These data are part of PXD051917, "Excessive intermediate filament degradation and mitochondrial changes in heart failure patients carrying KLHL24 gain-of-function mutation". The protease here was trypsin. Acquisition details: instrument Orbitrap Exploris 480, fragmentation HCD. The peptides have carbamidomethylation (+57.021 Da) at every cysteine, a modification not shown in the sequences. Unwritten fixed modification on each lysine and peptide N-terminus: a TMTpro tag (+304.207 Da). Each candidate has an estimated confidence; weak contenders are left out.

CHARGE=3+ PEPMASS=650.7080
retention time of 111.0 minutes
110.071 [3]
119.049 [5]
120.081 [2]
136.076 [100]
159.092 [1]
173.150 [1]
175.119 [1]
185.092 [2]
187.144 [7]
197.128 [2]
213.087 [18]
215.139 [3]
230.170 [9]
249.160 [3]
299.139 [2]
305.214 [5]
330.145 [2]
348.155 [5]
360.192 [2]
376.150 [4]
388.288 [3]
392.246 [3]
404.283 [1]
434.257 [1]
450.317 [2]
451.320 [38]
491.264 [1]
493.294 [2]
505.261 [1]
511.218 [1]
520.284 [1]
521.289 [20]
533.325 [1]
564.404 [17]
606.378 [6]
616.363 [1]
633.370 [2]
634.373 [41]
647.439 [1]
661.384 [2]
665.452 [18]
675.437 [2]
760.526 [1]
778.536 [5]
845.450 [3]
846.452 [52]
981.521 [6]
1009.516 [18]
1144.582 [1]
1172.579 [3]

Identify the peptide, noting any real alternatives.
SELPDYYLTIK
Confidence: 0.99

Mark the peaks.
136.076 [Y immonium], 185.092 [PD-CO internal], 187.144 [LT-CO internal], 197.128 [LT-H2O internal], 213.087 [PD internal], 215.139 [LT internal], 305.214 [whole tag], 376.150 [PDY internal], 392.246 [b1], 451.320 [y1], 493.294 [a2], 521.289 [b2], 564.404 [y2], 606.378 [a3], 616.363 [b3-H2O], 634.373 [b3], 647.439 [y3-H2O], 665.452 [y3], 760.526 [y4-H2O], 778.536 [y4], 846.452 [b5], 981.521 [a6], 1009.516 [b6], 1144.582 [a7], 1172.579 [b7]

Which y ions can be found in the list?
y1, y2, y3 and y4.

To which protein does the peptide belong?
Protein polybromo-1 (PBRM1, Q86U86), residues 691 to 701.

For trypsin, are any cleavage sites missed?
The peptide contains none.